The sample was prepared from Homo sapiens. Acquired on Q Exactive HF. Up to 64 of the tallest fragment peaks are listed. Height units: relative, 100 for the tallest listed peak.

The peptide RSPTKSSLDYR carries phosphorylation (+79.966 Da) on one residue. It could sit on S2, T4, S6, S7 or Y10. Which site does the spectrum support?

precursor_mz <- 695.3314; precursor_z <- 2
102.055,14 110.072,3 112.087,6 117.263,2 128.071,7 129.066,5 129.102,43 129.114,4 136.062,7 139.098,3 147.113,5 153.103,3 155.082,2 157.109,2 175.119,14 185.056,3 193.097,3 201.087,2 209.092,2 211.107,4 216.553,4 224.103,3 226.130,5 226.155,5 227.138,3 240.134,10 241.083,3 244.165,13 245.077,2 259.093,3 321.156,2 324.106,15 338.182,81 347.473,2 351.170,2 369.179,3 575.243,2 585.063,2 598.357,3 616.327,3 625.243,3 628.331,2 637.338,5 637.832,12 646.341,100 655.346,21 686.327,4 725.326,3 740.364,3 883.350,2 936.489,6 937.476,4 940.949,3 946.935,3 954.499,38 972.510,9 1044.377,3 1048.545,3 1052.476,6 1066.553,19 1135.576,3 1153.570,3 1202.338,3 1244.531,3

b2 at 324.106 and y9 at 1066.553 can be matched with the modification on S2, but not with it on T4. Localization to S2 is in line with b2 at 324.106, y6 at 740.364 and y9 at 1066.553; localization to S6 is not. Ion(s) b2 at 324.106, y6 at 740.364 and y9 at 1066.553: match for S2, no match for S7. S2 is the modified position, so the peptide reads RS[+79.9663]PTKSSLDYR.

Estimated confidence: confident, 99%
Peak identities:
- y1, 175.12
- y2, 338.18
- y6, 740.36
- y9, 1066.55
- b2, 324.11
- b9, 1052.48
- y1-H2O, 157.11
- y2-NH3, 321.16
- y9-H2O, 1048.55
- y10-H3PO4, 1135.58
- b2-H3PO4, 226.13
- b9-H3PO4, 954.50
- a1, 129.11
- prec-H3PO4++, 646.34
- prec-H2O++, 686.33
- immonium R-NH3, 112.09